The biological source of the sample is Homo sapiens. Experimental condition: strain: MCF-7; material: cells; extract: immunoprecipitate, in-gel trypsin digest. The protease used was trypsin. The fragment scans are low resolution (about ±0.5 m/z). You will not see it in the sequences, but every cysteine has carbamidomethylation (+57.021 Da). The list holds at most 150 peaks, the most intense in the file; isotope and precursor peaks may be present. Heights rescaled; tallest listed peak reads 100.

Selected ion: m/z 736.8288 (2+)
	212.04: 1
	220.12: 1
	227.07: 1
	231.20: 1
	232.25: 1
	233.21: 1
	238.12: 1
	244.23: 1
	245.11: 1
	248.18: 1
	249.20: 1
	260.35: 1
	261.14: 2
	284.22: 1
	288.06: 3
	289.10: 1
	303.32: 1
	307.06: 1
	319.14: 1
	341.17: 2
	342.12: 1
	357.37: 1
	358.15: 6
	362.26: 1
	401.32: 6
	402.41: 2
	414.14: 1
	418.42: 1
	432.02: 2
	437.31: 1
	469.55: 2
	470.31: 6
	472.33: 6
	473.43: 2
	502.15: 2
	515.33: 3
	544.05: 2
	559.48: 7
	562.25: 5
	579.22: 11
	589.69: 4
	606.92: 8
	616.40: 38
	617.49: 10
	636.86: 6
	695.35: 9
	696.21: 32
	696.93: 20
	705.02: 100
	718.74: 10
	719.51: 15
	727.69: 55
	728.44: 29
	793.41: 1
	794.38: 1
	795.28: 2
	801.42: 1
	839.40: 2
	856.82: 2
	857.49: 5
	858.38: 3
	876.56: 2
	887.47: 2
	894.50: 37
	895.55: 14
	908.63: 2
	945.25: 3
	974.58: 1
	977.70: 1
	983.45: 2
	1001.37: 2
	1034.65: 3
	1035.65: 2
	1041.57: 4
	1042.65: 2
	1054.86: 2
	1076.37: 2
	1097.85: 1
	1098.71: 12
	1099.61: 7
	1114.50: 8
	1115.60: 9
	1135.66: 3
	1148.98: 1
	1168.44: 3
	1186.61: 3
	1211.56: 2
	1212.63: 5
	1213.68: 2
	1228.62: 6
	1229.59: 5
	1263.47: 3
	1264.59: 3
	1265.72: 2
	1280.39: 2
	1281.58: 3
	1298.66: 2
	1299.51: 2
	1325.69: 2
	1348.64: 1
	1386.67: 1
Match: M(diox)PNGM(ox)YDGSALIR
Confidence: 0.85
Monoisotopic mass: 1471.6435 Da
Mass error: -0.3 ppm
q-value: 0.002
Protein match: Chromodomain-helicase-DNA-binding protein 4 (CHD4, Q14839)
Organism: Homo sapiens
Precursor neutral mass: 1471.643 Da
Assigned peaks: 261.14 (b2), 358.15 (b3-17), 401.32 (y3), 402.41 (y3 13C), 472.33 (y4), 473.43 (y4 13C), 559.48 (y5), 562.25 (b5-17), 579.22 (b5), 606.92 (y11^2+), 616.40 (y6), 617.49 (y6 13C), 727.69 (prec-18^2+), 839.40 (b7-18), 894.50 (y8), 895.55 (y8 13C), 983.45 (b9-18), 1001.37 (b9), 1041.57 (y9), 1042.65 (y9 13C), 1098.71 (y10), 1099.61 (y10 13C), 1168.44 (b11-17), 1212.63 (y11), 1213.68 (y11 13C), 1281.58 (b12-17)